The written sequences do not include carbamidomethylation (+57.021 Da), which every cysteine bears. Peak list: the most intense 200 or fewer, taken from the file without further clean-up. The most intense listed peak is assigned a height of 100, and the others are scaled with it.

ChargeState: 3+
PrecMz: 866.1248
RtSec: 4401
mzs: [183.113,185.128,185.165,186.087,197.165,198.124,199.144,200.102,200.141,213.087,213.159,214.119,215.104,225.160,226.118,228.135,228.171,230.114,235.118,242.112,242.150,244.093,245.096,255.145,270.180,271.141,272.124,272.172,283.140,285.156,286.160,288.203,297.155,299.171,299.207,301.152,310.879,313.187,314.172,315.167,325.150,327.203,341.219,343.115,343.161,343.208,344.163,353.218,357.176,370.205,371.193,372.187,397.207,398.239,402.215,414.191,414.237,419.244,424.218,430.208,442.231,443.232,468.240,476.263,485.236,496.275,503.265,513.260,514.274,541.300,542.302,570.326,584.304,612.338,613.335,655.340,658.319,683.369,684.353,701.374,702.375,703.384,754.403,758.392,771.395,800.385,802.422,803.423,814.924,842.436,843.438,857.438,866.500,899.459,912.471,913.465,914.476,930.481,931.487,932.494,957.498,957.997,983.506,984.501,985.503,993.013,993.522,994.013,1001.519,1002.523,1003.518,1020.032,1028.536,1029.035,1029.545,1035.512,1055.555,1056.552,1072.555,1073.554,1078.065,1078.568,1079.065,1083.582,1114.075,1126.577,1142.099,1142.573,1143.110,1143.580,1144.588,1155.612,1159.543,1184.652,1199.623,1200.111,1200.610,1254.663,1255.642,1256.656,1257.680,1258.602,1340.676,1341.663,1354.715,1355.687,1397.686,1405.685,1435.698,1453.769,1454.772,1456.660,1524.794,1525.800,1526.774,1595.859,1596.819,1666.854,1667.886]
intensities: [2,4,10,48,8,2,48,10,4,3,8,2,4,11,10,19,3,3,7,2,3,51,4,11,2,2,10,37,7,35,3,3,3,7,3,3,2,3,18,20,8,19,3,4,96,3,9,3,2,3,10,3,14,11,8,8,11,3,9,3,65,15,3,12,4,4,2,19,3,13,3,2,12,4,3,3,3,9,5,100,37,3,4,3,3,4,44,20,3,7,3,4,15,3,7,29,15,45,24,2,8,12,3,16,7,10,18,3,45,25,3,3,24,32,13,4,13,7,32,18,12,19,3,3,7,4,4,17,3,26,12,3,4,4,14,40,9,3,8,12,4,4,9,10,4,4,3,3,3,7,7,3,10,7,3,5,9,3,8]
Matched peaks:
* 272.17 = y2
* 419.24 = y3
* 476.26 = y4
* 701.37 = y6
* 802.42 = y7
* 930.48 = y8
* 1001.52 = y9
* 1072.56 = y10
* 814.92 = y15(2+)
* 957.50 = y18(2+)
* 993.01 = y19(2+)
* 1028.54 = y20(2+)
* 1078.07 = y21(2+)
* 1142.10 = y23(2+)
* 1199.62 = y24(2+)
* 199.14 = b2
* 314.17 = b3
* 371.19 = b4
* 442.23 = b5
* 541.30 = b6
* 612.34 = b7
* 683.37 = b8
* 754.40 = b9
* 1340.68 = b14
* 1453.77 = b15
* 1524.79 = b16
* 255.15 = y2-17
* 402.22 = y3-17
* 684.35 = y6-17
* 912.47 = y8-18
* 983.51 = y9-18
* 984.50 = y9-17
* 1126.58 = y11-17
* 424.22 = b5-18
* 414.24 = a5
* 185.13 = int LA
* 186.09 = int QG
* 198.12 = int PQ-28
* 200.10 = int AQ
* 214.12 = int AAA
* 215.10 = int VD
* 226.12 = int PQ
* 228.14 = int GAV
* 230.11 = int QT
* 242.15 = int AVA
* 244.09 = int DGA
* 271.14 = int AAQ
* 272.12 = int VDG
* 283.14 = int PQG
* 299.17 = int GAVA
* 301.15 = int AQT
* 313.19 = int AVAA
* 327.20 = int LAAA
* 343.16 = int VDGA
* 357.18 = int AAVD
* 372.19 = int AAQT
* 430.21 = int PQGF
* 245.10 = int DGA iso1
* 344.16 = int VDGA iso1
* 443.23 = b5 iso1
* 542.30 = b6 iso1
* 702.38 = y6 iso1
* 703.38 = y6 iso2
* 803.42 = y7 iso1
* 931.49 = y8 iso1
* 932.49 = y8 iso2
* 958.00 = y18(2+) iso1
* 985.50 = y9-17 iso1
* 993.52 = y19(2+) iso1
* 1002.52 = y9 iso1
* 1003.52 = y9 iso2
* 1029.04 = y20(2+) iso1
* 1029.55 = y20(2+) iso2
* 1073.55 = y10 iso1
* 1078.57 = y21(2+) iso1
* 1079.07 = y21(2+) iso2
* 1454.77 = b15 iso1
* 1525.80 = b16 iso1
Top hit: VVDGAVAAAVDRSELAAAQTPQGFPR, probability 99%
Theoretical neutral mass: 2595.3405 Da
Intensity explained: 68%

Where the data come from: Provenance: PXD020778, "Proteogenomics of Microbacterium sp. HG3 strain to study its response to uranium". Taxon: Microbacterium sp. The sample: strain: HG3. enzyme=trypsin. Analysis was carried out on Q Exactive HF.